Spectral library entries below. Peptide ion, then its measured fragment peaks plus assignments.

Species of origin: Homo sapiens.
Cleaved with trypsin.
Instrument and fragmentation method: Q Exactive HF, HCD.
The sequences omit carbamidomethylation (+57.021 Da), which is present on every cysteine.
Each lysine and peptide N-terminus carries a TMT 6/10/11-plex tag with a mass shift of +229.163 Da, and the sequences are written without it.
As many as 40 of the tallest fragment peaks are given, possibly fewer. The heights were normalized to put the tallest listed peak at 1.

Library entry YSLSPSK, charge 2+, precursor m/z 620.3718
230.170,1.000 intact tag
560.361,0.389 y3
480.265,0.276 b2
376.275,0.238 y1
647.392,0.229 y4
680.381,0.204 b4
593.350,0.175 b3
230.176,0.168
393.233,0.161 b1
110.072,0.139
1085.605,0.128
1082.610,0.123
365.238,0.120 a1
847.509,0.117 y6
565.354,0.095 a3
248.181,0.092
481.349,0.083
173.150,0.075
188.160,0.070
186.153,0.070
1084.620,0.069
452.270,0.066 a2
1081.599,0.062
652.387,0.061 a4
1010.571,0.056
760.477,0.056 y5
115.087,0.053
463.307,0.053 y2
1042.648,0.049
136.076,0.047 immonium Y
575.339,0.043 b3-H2O
176.160,0.042
299.182,0.041
598.888,0.040
354.177,0.039
662.371,0.038 b4-H2O
941.599,0.036
1038.645,0.035
176.166,0.034
242.149,0.033
Confidence: 0.99

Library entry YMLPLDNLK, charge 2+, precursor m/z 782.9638
230.170,1.000 intact tag
524.274,0.769 b2
393.233,0.615 b1
928.566,0.333 y6
637.358,0.308 b3
376.276,0.296 y1
603.403,0.283 y3
365.239,0.234 a1
496.279,0.189 a2
609.363,0.143 a3
230.176,0.113
489.360,0.107 y2
718.429,0.098 y4
110.072,0.095
188.160,0.089
248.181,0.085
962.519,0.080 b6
186.153,0.075
173.150,0.074
208.338,0.072
183.149,0.069 int(LP-CO)
136.076,0.064 immonium Y
1041.653,0.060 y7
326.171,0.060 int(PLD)
440.214,0.056 int(PLDN)
176.160,0.050
120.081,0.048
229.167,0.047
553.298,0.045 int(PLDNL)
831.515,0.044 y5
211.144,0.042 int(LP)
525.304,0.041
384.297,0.040
1172.691,0.036 y8
1076.564,0.034 b7
1407.792,0.033
1406.792,0.033
523.291,0.031
175.156,0.031
911.540,0.030 y6-NH3
Confidence: 0.99